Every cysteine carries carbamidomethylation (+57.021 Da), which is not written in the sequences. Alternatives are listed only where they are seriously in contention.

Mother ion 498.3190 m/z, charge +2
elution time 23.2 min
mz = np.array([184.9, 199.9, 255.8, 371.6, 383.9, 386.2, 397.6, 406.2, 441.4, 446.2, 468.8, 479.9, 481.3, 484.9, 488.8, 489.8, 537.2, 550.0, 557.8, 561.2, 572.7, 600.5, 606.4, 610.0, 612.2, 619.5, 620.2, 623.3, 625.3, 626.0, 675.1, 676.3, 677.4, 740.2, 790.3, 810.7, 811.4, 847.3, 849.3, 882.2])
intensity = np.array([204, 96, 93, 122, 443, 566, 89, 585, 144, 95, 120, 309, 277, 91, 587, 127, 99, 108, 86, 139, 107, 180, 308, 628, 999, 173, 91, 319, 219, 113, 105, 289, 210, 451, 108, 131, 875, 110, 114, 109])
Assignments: 184.9 [b2], 199.9 [y2-18], 255.8 [b3], 383.9 [b4], 386.2 [y4], 406.2 [y8^2], 610.0 [b6], 612.2 [y6], 740.2 [y7], 811.4 [y8], 849.3 [b9], 882.2 [y9]
Match: IAAQILPAAK (confidence 99%)
Molecular formula: C46H82N12O12
Calculated monoisotopic mass: 994.6175 Da
Bond coverage: 6 of 9

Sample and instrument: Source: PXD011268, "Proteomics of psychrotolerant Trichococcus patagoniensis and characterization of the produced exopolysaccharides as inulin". This sample is of Trichococcus patagoniensis origin. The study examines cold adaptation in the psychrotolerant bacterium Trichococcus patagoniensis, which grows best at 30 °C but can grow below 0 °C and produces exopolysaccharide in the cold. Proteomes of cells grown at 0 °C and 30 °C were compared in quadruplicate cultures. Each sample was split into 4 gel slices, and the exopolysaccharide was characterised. Sample details: strain: DSM 18806T; material: cells; treatment: growth at 0 °C; extract: French press lysate, in-gel tryptic digest; fraction: gel slice c. Digestion: trypsin. Instrument = LTQ Orbitrap; fragmentation = CID. Fragments were measured at unit resolution, so match them within 0.5 m/z.